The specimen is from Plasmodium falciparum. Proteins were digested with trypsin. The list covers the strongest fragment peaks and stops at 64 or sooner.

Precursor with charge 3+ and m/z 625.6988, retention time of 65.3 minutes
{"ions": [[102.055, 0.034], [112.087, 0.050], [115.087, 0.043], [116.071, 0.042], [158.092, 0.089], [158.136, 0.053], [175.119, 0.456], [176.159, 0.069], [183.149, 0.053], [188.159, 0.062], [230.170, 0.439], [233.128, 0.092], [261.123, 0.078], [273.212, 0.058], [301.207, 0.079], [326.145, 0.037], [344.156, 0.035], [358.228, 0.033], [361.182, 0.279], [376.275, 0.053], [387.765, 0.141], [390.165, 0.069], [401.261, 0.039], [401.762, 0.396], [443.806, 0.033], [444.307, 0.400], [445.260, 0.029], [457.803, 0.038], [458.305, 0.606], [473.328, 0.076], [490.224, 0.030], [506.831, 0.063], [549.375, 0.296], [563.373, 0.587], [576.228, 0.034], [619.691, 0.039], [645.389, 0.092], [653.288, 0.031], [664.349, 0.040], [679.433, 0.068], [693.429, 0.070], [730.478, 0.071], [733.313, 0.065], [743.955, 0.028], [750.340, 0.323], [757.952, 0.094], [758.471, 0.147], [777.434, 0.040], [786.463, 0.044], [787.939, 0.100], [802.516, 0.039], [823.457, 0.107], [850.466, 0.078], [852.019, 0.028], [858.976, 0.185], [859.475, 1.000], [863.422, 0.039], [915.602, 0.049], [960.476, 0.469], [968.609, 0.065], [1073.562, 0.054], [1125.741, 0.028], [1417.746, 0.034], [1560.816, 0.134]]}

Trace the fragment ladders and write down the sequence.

The neutral mass is 1874.075 Da for the 3+ precursor at m/z 625.6988.

Start at 19.018 (water plus a proton) and follow the y series from the C-terminus:
y1 175.119: +156.101 = R
y ion 361.182: +186.063 = tentatively W, or A + D, or E + G, order unknown
y ion 490.224: +129.042 = E
y ion 653.288: +163.064 = Y
y ion 750.340: +97.052 = P
y ion 863.422: +113.082 = L/I
y ion 960.476: +97.054 = P
y ion 1073.562: +113.086 = L/I
Delta mass, final y ion to intact peptide (MH+): 801.52 = an open gap

b-ion ladder, read starting at the N-terminus, from a single proton (1.007):
b1 301.207: +300.200 = A with the terminal +229.16
b2 358.228: +57.021 = G
b3 445.260: +87.032 = S
b4 802.516: +357.256 = K(+229.16)
b5 915.602: +113.086 = L/I
b7 1125.741: +210.139 = tentatively L/I + P, order unknown

Putting the steps together: (tmt)-AGSK(tmt)LPLPYE[186.063]R. This is not a full sequence. Any L could be I.

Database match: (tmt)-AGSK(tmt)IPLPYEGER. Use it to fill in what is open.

186.063 = GE (calculated 186.064)
Calculated mass 1874.067 Da; observed 1874.075 Da.

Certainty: 99%
Assigned peaks:
E immonium 102.055
R-NH3 immonium 112.087
y1-NH3 158.092
y1 175.119
tag ion 230.170
internal PY-CO 233.128
internal PY 261.123
a1 273.212
b1 301.207
y3-NH3 344.156
b2 358.228
y3 361.182
internal PYE 390.165
b4²⁺ 401.762
b3 445.260
b5²⁺ 458.305
y4 490.224
b6²⁺ 506.831
b7²⁺ 563.373
internal PYEGE 576.228
prec-H2O³⁺ 619.691
y5 653.288
b9²⁺ 693.429
y6-NH3 733.313
y6 750.340
b10²⁺ 757.952
b11²⁺ 786.463
y12²⁺ 787.939
b4 802.516
y7 863.422
b5 915.602
y8 960.476
y9 1073.562
b7 1125.741